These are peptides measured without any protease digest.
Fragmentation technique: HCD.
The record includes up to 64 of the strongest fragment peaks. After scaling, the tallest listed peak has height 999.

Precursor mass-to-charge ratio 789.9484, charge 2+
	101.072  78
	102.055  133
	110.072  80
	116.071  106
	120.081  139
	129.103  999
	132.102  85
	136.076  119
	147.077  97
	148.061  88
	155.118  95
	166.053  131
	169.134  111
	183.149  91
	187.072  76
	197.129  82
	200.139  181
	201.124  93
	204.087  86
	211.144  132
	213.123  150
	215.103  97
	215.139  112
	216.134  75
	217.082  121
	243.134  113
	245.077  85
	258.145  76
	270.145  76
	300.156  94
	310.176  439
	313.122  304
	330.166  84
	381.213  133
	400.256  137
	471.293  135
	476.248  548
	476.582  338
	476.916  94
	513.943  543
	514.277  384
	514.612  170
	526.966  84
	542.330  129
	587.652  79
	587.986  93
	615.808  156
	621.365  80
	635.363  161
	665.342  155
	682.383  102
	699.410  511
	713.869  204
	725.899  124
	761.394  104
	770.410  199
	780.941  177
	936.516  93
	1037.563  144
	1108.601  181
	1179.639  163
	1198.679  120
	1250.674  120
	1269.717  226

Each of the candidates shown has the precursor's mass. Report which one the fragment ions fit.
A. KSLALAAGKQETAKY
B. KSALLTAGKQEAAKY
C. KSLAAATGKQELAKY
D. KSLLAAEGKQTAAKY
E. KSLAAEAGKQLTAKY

Chosen: C (KSLAAATGKQELAKY). Matched b and y ions per candidate: 12 for A, 11 for B, 17 for C, 10 for D and 14 for E.

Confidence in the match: confident, 99%
Peaks accounted for: b14++ 699.41, y2+ 310.18, b13+ 1269.72, y10+ 1108.60, precursor-H2O++ 780.94, y11+ 1179.64, b13++ 635.36, y9+ 1037.56, b4+ 400.26, b5+ 471.29, y3+ 381.21, imm. E 102.06, b6+ 542.33, y14++ 725.90, y12+ 1250.67, b12+ 1198.68, imm. Y 136.08, y13++ 682.38, y8+ 936.52, imm. Q 101.07, b2+ 216.13